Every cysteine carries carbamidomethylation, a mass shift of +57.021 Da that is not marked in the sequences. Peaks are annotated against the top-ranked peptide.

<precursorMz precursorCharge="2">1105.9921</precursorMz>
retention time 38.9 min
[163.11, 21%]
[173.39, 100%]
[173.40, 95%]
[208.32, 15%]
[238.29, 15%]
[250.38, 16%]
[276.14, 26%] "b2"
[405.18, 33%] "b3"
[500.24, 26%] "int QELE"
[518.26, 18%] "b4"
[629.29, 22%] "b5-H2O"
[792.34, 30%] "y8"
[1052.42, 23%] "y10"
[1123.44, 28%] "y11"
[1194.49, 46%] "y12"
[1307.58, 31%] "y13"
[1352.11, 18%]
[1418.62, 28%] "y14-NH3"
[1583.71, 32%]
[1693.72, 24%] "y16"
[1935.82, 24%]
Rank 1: FQELEEQLAAMEAEGAKDSD
Confidence: probable, 90%
Next best: n/a
Modifications: none | Elemental formula: C92H143N23O38S | Calculated mass: 2209.9685 Da | Mass error: +0.5 ppm | Bonds covered: 8 of 19 | Source protein: DNA-directed RNA polymerase subunit beta' (rpoC, A0A0D8FX28) | Residues: 181-200 | Observed mass: 2209.970 Da | Residues the ladder does not order: F1-Q2, E5-Q7, M11-E12, A13-D20

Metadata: The sample was sourced from Ferrimicrobium acidiphilum DSM 19497. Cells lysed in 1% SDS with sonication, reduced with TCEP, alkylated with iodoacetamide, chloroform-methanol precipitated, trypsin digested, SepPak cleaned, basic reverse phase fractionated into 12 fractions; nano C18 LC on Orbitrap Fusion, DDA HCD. Conditions of this sample: run type: fraction series; strain: DSM 19497; material: cells; fraction: basic reverse phase fraction 06. The peptides result from digestion with trypsin. Note that the data were acquired on Orbitrap Fusion with HCD fragmentation.